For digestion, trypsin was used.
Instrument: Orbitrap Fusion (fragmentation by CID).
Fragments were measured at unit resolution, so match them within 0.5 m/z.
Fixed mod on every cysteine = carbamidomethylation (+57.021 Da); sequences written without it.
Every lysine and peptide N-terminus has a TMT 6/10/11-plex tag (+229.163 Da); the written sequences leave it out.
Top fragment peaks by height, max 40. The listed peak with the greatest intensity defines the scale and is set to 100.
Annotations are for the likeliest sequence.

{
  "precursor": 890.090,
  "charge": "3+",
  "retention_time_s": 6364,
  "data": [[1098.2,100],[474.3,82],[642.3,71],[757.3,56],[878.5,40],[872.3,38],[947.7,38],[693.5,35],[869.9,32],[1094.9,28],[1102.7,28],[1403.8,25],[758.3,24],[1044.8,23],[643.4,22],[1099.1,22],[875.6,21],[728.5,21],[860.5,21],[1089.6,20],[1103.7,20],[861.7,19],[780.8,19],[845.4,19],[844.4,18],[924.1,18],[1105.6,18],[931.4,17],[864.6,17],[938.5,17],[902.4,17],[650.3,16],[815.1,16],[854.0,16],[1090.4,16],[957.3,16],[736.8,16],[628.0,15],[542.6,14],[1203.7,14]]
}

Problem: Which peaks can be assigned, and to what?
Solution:
- 474.3: y4
- 642.3: y6
- 757.3: y7
- 844.4: y8
- 931.4: y9
- 1105.6: y11
- 728.5: b6
- 902.4: b8
- 1102.7: b10
- 1203.7: b11
- 1403.8: b13
- 869.9: b16^2
- 1098.2: b21^2
- 693.5: b13-H2O^2
- 860.5: b16-H2O^2
- 947.7: b18-H2O^2
- 643.4: y6 13C
- 758.3: y7 13C
- 1103.7: b10 13C

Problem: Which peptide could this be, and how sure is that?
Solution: SPGASVSSSLTSLCSSSSDPAPSDR (confidence 0.99)

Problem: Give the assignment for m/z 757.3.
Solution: The ion at m/z 757.3 is y7, corresponding to the last 7 residues (DPAPSDR), charge 1+.

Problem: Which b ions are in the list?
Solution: b6, b8, b10, b11, b13, b16 and b21.

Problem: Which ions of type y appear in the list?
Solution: y4, y6, y7, y8, y9 and y11.

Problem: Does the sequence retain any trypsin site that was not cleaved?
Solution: Count: 0.